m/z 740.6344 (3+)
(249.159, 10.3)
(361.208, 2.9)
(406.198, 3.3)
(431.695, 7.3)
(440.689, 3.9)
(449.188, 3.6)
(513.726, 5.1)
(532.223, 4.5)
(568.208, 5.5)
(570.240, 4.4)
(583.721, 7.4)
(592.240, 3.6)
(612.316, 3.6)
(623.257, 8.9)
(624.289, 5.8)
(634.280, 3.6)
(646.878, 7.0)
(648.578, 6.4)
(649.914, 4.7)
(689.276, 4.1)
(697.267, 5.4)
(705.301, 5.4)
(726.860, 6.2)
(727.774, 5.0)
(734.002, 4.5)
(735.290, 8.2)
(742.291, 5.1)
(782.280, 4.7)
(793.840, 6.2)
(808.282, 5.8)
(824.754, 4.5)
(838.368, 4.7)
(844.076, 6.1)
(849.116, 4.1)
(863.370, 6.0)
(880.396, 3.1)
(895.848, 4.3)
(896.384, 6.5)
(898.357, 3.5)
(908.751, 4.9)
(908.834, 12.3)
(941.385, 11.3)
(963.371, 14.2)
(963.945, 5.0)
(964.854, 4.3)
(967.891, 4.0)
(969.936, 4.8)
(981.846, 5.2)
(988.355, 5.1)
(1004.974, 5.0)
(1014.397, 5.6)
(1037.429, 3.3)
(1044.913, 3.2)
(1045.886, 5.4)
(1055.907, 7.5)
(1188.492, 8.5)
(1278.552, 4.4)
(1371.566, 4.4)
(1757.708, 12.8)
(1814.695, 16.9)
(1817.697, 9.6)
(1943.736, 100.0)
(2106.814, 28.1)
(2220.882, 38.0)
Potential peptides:
1. IYEGM[Oxidation]MHSSC[Carbamidomethyl]QQEMMDVK [35%]
2. IYEGMM[Oxidation]HSSC[Carbamidomethyl]QQEMMDVK [30%]
3. IYEGMMHSSC[Carbamidomethyl]QQEM[Oxidation]MDVK [10%]
4. IYEGMMHSSC[Carbamidomethyl]QQEMM[Oxidation]DVK [10%]
The fragments leave the site open.
Protein: Acyl-protein thioesterase 1 (Lypla1, P97823) | Location: 202-219
Fragment annotation under the best match: 1943.736 = y16 | 2106.814 = y17 | 1814.695 = y15 | 963.371 = y16-H2O 2+ | 1757.708 = y14 | 249.159 = a2 | 431.695 = y7-H2O 2+ | 863.370 = y7-NH3 | 592.240 = b5-H2O | 406.198 = b3 | 1044.913 = y17-H2O 2+ | 880.396 = y7 | 361.208 = y3

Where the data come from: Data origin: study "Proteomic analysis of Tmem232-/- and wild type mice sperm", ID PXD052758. Material from Mus musculus was analysed. The sample: material: sperm from caudal epididymis; time: 8 weeks old; multiplexed genotypes: Tmem232 knockout and wild type. The protein sample was treated with trypsin for digestion. Instrument of acquisition: timsTOF Pro. Charge deconvolution was applied to those fragments whose charge was readable.